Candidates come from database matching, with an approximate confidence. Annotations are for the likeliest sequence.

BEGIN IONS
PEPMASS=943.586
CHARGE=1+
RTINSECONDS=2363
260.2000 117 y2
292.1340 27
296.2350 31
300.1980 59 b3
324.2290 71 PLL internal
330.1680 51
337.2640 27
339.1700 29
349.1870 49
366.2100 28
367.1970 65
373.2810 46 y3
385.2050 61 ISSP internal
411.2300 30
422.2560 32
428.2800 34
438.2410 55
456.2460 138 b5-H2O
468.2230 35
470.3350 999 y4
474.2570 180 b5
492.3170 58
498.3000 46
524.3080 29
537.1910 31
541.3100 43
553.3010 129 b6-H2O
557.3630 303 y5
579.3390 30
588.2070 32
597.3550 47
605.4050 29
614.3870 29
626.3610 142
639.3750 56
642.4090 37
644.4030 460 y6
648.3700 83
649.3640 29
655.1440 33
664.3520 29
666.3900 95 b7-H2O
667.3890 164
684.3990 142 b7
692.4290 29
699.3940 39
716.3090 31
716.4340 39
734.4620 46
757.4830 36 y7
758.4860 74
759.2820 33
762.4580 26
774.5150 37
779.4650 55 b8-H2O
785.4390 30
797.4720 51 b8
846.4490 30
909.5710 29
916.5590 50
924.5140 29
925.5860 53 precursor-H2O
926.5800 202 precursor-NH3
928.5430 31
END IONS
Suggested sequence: SVISSPLLK 99%
Molecular formula: C43H78N10O13 | Calculated mass: 942.5750 Da | Cleavages seen: 7 of 8 | From protein: Bromodomain-containing protein 2 (BRD2, P25440) | Position in protein: 244-252 | Organism: Homo sapiens | Neutral mass: 942.579 Da | Order not shown by the fragments: S1-V2

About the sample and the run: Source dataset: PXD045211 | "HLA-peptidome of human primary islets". Species of origin: Homo sapiens. The sample: material: pancreatic islets; clinical group: non-diabetic donor; treatment: none (untreated); extract: HLA class I-bound peptides (W6/32 immunoprecipitation). The peptides under study were measured in the absence of a protease digestion step. Acquisition instrument: timsTOF SCP.